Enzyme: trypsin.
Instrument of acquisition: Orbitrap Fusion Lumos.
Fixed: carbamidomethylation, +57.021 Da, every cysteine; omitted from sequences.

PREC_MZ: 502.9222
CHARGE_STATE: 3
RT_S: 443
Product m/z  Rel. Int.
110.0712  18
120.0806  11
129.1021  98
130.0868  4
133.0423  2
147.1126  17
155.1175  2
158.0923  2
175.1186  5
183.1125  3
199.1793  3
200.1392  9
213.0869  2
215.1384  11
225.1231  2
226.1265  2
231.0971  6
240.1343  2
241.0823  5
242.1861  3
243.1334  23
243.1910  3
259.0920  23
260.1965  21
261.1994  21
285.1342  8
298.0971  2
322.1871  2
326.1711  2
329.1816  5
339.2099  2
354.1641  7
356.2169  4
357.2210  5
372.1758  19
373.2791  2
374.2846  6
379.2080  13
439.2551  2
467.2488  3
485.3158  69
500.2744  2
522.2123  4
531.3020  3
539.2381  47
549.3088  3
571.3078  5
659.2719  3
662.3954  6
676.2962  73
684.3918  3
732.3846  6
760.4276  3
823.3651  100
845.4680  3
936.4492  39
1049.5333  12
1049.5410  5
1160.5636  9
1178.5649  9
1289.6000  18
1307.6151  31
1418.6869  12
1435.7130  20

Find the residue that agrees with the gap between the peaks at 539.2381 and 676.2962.
The distance between the peaks is 137.0581, which fits the residue mass of histidine (H), 137.0589.

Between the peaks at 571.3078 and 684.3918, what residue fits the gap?
Difference 113.0840, in line with leucine or isoleucine (L/I) (residue mass 113.0841).

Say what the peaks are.
110.07 = imm. H, 120.08 = imm. F, 133.04 = imm. C(cam), 158.09 = y1-NH3, 175.12 = y1, 183.11 = b2-NH3, 200.14 = b2, 215.14 = internal EL-CO, 225.12 = internal EL-H2O, 231.10 = internal EE-CO, 241.08 = internal EE-H2O, 243.13 = internal EL, 259.09 = internal EE, 285.13 = internal FH, 298.10 = internal HC, 322.19 = y2, 329.18 = b3, 354.16 = internal EEL-H2O, 356.22 = internal ELI, 372.18 = internal EEL, 379.21 = y3, 500.27 = internal KEEL, 522.21 = y4-NH3, 539.24 = y4, 571.31 = b5, 659.27 = y5-NH3, 676.30 = y5, 684.39 = b6, 823.37 = y6, 936.45 = y7, 1049.53 = y8, 1160.56 = y9-H2O, 1178.56 = y9, 1289.60 = y10-H2O, 1307.62 = y10, 1418.69 = y11-NH3, 1435.71 = y11

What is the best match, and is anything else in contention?
AKEELIFHCGFR
ID confidence: high, 99%

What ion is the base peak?
mz=823.3651; ion=y6; description=the last 6 residues (FHCGFR), charge 1+

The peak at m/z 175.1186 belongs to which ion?
m/z 175.1186: y1, the last residue (R), charge 1+.

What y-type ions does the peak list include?
y1, y2, y3, y4, y5, y6, y7, y8, y9, y10 and y11.

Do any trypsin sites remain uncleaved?
missed=1; after K2.